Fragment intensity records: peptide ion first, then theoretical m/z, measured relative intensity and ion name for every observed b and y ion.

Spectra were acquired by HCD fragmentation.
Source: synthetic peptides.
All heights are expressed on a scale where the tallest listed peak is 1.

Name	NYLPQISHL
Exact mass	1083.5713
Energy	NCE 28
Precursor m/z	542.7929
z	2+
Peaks
269.161, 0.050 "y2"; 278.114, 0.350 "b2";
347.698, 0.130 "y6 2+"; 356.193, 0.070 "y3";
391.198, 0.380 "b3"; 404.240, 0.040 "y7 2+";
469.277, 0.050 "y4"; 597.336, 0.020 "y5";
694.388, 1.000 "y6"; 807.472, 0.240 "y7"

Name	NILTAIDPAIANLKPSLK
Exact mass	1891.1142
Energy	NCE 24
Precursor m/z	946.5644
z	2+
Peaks
147.113, 0.200 "y1"; 228.134, 0.360 "b2";
341.218, 0.440 "b3"; 442.266, 0.410 "b4";
444.282, 0.310 "y4"; 513.303, 0.270 "b5";
626.387, 0.290 "b6"; 776.459, 0.310 "y15 2+";
1151.715, 1.000 "y11"; 1266.742, 0.710 "y12";
1379.826, 0.260 "y13"; 1450.863, 0.220 "y14";
1551.911, 0.390 "y15"

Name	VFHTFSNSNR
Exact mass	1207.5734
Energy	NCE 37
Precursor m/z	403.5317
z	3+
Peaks
175.119, 0.766 "y1"; 289.162, 0.340 "y2";
376.194, 1.000 "y3"; 384.203, 0.532 "b3";
485.251, 0.149 "b4"; 490.237, 0.575 "y4";
577.269, 0.468 "y5"; 724.337, 0.255 "y6";
825.385, 0.468 "y7"

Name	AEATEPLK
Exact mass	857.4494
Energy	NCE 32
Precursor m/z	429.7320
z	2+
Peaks
147.113, 0.200 "y1"; 201.087, 0.570 "b2";
260.197, 0.080 "y2"; 272.124, 0.040 "b3";
294.174, 0.020 "y5 2+"; 357.250, 1.000 "y3";
486.292, 0.090 "y4"; 587.340, 0.220 "y5";
658.377, 0.980 "y6"; 787.420, 0.130 "y7"

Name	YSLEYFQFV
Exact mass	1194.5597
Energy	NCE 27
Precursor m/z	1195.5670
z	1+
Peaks
118.086, 0.080 "y1"; 251.103, 0.070 "b2";
265.155, 0.090 "y2"; 364.187, 0.070 "b3";
393.213, 0.280 "y3"; 493.229, 1.000 "b4";
540.282, 0.340 "y4"; 656.293, 0.630 "b5";
703.345, 0.230 "y5"; 803.361, 0.770 "b6";
832.388, 0.070 "y6"; 931.420, 0.960 "b7";
945.472, 0.080 "y7"; 1032.504, 0.060 "y8";
1078.488, 0.780 "b8"

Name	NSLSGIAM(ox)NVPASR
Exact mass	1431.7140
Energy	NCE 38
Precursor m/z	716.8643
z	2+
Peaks
175.119, 0.150 "y1"; 202.082, 0.320 "b2";
262.151, 0.080 "y2"; 315.166, 0.280 "b3";
333.188, 0.040 "y3"; 402.198, 0.030 "b4";
430.241, 1.000 "y4"; 459.220, 0.030 "b5";
529.309, 0.130 "y5"; 643.352, 0.220 "y6";
790.388, 0.110 "y7"; 861.425, 0.270 "y8";
974.509, 0.030 "y9"; 1031.530, 0.120 "y10";
1100.541, 0.010 "b11"; 1118.562, 0.160 "y11"

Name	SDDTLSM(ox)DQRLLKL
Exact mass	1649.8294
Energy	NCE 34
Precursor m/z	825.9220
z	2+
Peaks
132.102, 0.026 "y1"; 203.066, 0.539 "b2";
260.197, 0.705 "y2"; 318.093, 0.756 "b3";
373.281, 0.090 "y3"; 419.141, 1.000 "b4";
486.365, 0.038 "y4"; 532.225, 0.167 "b5";
560.313, 0.090 "y9 2+"; 583.243, 0.115 "b10 2+";
616.855, 0.064 "y10 2+"; 619.257, 0.051 "b6";
639.785, 0.026 "b11 2+"; 642.466, 0.154 "y5";
667.379, 0.103 "y11 2+"; 760.375, 0.026 "b13 2+";
770.525, 0.885 "y6"; 885.552, 0.295 "y7";
1032.587, 0.154 "y8"; 1119.619, 0.603 "y9";
1165.479, 0.141 "b10"; 1232.703, 0.179 "y10";
1278.563, 0.115 "b11"; 1333.751, 0.038 "y11";
1391.647, 0.205 "b12"; 1448.778, 0.026 "y12"

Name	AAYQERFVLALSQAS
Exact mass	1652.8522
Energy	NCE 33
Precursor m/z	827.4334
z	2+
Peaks
106.050, 0.080 "y1"; 143.081, 0.040 "b2";
177.087, 0.050 "y2"; 305.146, 0.100 "y3";
306.145, 0.030 "b3"; 392.178, 0.110 "y4";
433.711, 0.080 "b7 2+"; 434.203, 0.040 "b4";
483.246, 0.220 "b8 2+"; 505.262, 0.040 "y5";
539.788, 0.330 "b9 2+"; 563.246, 0.020 "b5";
575.306, 0.170 "b10 2+"; 576.299, 0.010 "y6";
631.848, 0.020 "b11 2+"; 674.865, 0.020 "y12 2+";
675.364, 0.040 "b12 2+"; 719.347, 0.130 "b6";
774.912, 0.080 "b14 2+"; 866.416, 0.190 "b7";
965.484, 0.520 "b8"; 1078.568, 0.560 "b9";
1091.621, 0.010 "y10"; 1149.605, 1.000 "b10";
1220.663, 0.040 "y11"; 1262.689, 0.500 "b11";
1348.722, 0.020 "y12"; 1349.721, 0.190 "b12";
1477.780, 0.030 "b13"

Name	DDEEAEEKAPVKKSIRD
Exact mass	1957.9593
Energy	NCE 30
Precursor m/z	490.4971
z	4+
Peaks
134.045, 0.090 "y1"; 231.061, 0.320 "b2";
309.682, 0.110 "y5 2+"; 314.863, 0.030 "y8 3+";
360.104, 0.040 "b3"; 373.730, 0.080 "y6 2+";
403.230, 0.020 "y3"; 423.264, 0.020 "y7 2+";
424.254, 0.080 "y11 3+"; 467.268, 0.120 "y12 3+";
471.790, 0.200 "y8 2+"; 490.262, 1.000 "y4";
490.947, 0.790 "y13 3+"; 507.309, 0.170 "y9 2+";
533.962, 0.360 "y14 3+"; 576.976, 0.400 "y15 3+";
609.315, 0.060 "b16 3+"; 615.318, 0.210 "y16 3+";
618.357, 0.190 "y5"; 635.878, 0.170 "y11 2+";
700.399, 0.140 "y12 2+"; 735.917, 0.190 "y13 2+";
746.452, 0.050 "y6"; 800.439, 0.040 "y14 2+";
942.573, 0.040 "y8"

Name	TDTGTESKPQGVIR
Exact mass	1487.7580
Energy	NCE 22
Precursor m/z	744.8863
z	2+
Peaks
175.119, 0.050 "y1"; 217.082, 0.020 "b2";
288.203, 0.050 "y2"; 444.293, 0.020 "y4";
476.199, 0.040 "b5"; 557.814, 0.020 "y10 2+";
586.325, 0.080 "y11 2+"; 605.241, 0.110 "b6";
636.849, 1.000 "y12 2+"; 669.404, 0.380 "y6";
692.273, 0.060 "b7"; 797.499, 0.050 "y7";
820.368, 0.130 "b8"; 884.531, 0.140 "y8";
1013.574, 0.070 "y9"; 1314.654, 0.030 "b13"

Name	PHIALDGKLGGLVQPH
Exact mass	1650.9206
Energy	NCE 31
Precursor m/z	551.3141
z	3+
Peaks
156.077, 0.480 "y1"; 235.119, 1.000 "b2";
253.130, 0.700 "y2"; 348.203, 0.120 "b3";
381.188, 0.060 "y3"; 410.737, 0.010 "y8 2+";
416.737, 0.020 "b8 2+"; 419.240, 0.090 "b4";
473.279, 0.050 "b9 2+"; 474.785, 0.010 "y9 2+";
480.257, 0.060 "y4"; 501.790, 0.020 "b10 2+";
503.296, 0.080 "y10 2+"; 532.324, 0.060 "b5";
560.809, 0.050 "y11 2+"; 586.843, 0.040 "b12 2+";
593.341, 0.020 "y5"; 617.351, 0.050 "y12 2+";
636.377, 0.030 "b13 2+"; 647.351, 0.100 "b6";
650.362, 0.070 "y6"; 652.870, 0.180 "y13 2+";
700.406, 0.040 "b14 2+"; 704.373, 0.050 "b7";
707.383, 0.250 "y7"; 709.412, 0.160 "y14 2+";
777.941, 0.020 "y15 2+"; 820.468, 0.120 "y8";
832.468, 0.050 "b8"; 1005.584, 0.020 "y10";
1120.611, 0.020 "y11"

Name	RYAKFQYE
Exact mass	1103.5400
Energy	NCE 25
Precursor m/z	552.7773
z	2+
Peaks
311.124, 0.714 "y2"; 397.719, 0.143 "b6 2+";
479.251, 1.000 "b7 2+"; 519.304, 0.286 "b4";
666.372, 0.286 "b5"; 794.431, 0.714 "b6"